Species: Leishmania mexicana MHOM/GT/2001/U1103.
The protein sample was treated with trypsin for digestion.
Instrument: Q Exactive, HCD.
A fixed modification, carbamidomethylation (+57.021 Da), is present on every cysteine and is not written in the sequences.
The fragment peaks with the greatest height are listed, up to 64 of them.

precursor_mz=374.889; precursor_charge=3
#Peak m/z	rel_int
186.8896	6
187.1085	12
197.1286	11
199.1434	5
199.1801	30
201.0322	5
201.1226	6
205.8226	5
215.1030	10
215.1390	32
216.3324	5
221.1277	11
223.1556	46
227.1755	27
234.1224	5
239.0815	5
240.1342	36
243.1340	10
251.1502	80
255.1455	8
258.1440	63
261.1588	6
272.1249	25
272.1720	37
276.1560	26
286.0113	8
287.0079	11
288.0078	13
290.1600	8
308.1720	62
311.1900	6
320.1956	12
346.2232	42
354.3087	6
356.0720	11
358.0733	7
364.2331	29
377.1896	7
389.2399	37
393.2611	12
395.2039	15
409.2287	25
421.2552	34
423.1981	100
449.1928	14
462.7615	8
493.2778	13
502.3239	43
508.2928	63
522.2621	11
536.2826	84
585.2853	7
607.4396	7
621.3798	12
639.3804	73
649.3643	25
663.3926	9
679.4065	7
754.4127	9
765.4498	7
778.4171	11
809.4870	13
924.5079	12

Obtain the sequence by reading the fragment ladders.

From precursor m/z 374.889 and charge 3+, the neutral mass comes to 1121.645 Da.

The y ladder begins at 19.018 (water plus a proton) and is read from the C-terminus:
y2 276.1560: +257.1382 = a gap that may be E + K, or R + T (this step gives no order)
y3 389.2399: +113.0839 = L/I
y4 502.3239: +113.0840 = L/I
y5 639.3804: +137.0565 = H
y7 809.4870: +170.1066 = a gap that may be A + V, or G + L/I (this step gives no order)
y8 924.5079: +115.0209 = D
From the last y ion up to MH+: 198.14 = perhaps V + V

Result: <198.14>D<170.1066>HLL<257.1382>, incomplete where a mass is shown. Each L may be isoleucine.

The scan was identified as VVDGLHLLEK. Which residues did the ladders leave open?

The gap of 198.14 is VV, calculated 198.137.
The gap of 170.1066 is GL, calculated 170.106.
The gap of 257.1382 is EK, calculated 257.138.
Its calculated mass is 1121.644 Da, and the precursor gives 1121.645.

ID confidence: firm
Annotation:
m/z 423.1981: internal-DGLH
m/z 639.3804: y5
m/z 258.1440: y2-H2O
m/z 308.1720: internal-GLH
m/z 502.3239: y4
m/z 389.2399: y3
m/z 421.2552: internal-GLHL
m/z 364.2331: internal-LHL
m/z 276.1560: y2
m/z 272.1249: internal-VDG
m/z 809.4870: y7
m/z 493.2778: internal-HLLE
m/z 924.5079: y8
m/z 320.1956: y5(2+)
m/z 462.7615: y8(2+)
m/z 311.1900: y5-H2O(2+)
m/z 199.1434: b2